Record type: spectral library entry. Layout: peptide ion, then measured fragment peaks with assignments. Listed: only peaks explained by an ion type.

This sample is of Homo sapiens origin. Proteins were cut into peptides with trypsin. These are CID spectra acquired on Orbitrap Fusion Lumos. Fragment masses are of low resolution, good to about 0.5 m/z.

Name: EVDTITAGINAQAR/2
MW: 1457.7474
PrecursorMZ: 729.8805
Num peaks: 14
374.11 96 y3
530.27 117 a5
540.28 241 b5-H2O
558.34 138 b5 or y11^2
559.29 404 y5
560.31 121 y5 13C
659.42 101 b6
672.34 133 y6
711.38 456 y7-H2O
712.38 999 b7-H2O or y7-NH3
800.45 237 y8
900.48 94 b9
901.44 735 y9
902.54 274 y9 13C
Reliability: 99%